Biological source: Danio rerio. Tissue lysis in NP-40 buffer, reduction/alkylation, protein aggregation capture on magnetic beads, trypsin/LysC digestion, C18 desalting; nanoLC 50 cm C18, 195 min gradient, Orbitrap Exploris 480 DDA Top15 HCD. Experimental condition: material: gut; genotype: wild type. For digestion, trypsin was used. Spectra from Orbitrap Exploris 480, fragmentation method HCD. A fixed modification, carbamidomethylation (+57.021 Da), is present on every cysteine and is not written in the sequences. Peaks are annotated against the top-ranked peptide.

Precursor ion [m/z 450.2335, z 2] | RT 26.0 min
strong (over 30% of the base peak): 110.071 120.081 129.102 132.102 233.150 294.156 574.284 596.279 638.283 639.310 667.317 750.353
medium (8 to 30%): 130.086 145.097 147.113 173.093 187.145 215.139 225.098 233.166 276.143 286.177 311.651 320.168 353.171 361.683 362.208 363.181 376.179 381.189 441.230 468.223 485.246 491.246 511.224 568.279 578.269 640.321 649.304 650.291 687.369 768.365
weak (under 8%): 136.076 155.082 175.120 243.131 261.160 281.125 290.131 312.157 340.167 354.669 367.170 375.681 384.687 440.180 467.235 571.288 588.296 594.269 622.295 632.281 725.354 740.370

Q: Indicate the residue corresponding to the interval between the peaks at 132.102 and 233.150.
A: It works out to 101.048, which fits threonine (T) (residue mass 101.048).

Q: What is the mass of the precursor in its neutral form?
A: 898.452 Da, found by subtracting 1.00728 from the m/z and multiplying the difference by 2.

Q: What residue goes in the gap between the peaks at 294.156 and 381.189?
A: The observed gap, 87.033, agrees with the residue mass of serine (S), 87.032.

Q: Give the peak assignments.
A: 132.102: y1; 233.150: y2; 294.156: b3; 381.189: b4; 468.223: b5; 596.279: b6; 667.317: b7; 768.365: b8; 384.687: b8²⁺; 215.139: y2-H2O; 286.177: y3-H2O; 588.296: y6-H2O; 725.354: y7-H2O; 276.143: b3-H2O; 363.181: b4-H2O; 578.269: b6-H2O; 290.131: b6-NH3²⁺; 649.304: b7-H2O; 650.291: b7-NH3; 750.353: b8-H2O; 375.681: b8-H2O²⁺; 129.102: a2; 740.370: a8; 441.230: p-H2O²⁺; 145.097: AT-CO internal; 155.082: AT-H2O internal; 173.093: AT internal; 225.098: HS internal; 110.071: imm H

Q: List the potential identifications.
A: GVHSSQATL
Match confidence: 0.99

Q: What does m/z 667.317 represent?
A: That's b7 at m/z 667.317, in other words the first 7 residues (GVHSSQA), charge 1+.

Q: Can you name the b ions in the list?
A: b3, b4, b5, b6, b7 and b8.

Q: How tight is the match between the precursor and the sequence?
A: From the calculated m/z, 450.2327, an error of +1.8 ppm follows.